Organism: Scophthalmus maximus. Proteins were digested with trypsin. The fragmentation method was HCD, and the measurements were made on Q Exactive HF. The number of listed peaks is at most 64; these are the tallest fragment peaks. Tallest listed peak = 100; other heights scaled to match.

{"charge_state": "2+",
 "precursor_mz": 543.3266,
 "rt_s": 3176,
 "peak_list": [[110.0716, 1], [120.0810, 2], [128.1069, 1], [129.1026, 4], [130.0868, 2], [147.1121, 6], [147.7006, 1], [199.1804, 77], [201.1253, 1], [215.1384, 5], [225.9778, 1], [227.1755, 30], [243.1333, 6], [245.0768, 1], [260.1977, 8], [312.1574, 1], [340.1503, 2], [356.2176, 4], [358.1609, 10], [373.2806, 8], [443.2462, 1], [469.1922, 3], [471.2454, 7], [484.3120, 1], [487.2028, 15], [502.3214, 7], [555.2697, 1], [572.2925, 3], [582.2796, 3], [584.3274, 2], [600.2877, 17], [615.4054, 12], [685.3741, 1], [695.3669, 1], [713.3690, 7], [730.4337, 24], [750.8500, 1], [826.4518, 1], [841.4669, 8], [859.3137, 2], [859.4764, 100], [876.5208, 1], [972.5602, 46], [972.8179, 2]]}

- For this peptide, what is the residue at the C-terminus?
  K (lysine).

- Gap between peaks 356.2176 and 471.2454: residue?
  Observed difference: 115.0278. Matching residue: aspartate (D). Residue mass: 115.0269.

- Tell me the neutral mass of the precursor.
  1084.639 Da, i.e. (m/z − 1.00728) × 2.

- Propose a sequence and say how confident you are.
  1) ILEDIEILK: firm

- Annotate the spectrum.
  129.1026 (y1-H2O) | 130.0868 (y1-NH3) | 147.1121 (y1) | 199.1804 (a2) | 215.1384 (int LE-CO) | 227.1755 (b2) | 243.1333 (int LE) | 245.0768 (int ED) | 260.1977 (y2) | 340.1503 (int LED-H2O) | 356.2176 (b3) | 358.1609 (int LED) | 373.2806 (y3) | 443.2462 (a4) | 471.2454 (b4) | 484.3120 (y4-H2O) | 487.2028 (int EDIE) | 502.3214 (y4) | 584.3274 (b5) | 615.4054 (y5) | 685.3741 (a6) | 695.3669 (b6-H2O) | 713.3690 (b6) | 730.4337 (y6) | 826.4518 (b7) | 841.4669 (y7-H2O) | 859.4764 (y7) | 972.5602 (y8)

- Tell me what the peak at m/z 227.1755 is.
  That's b2 at m/z 227.1755, in other words the first 2 residues (IL), charge 1+.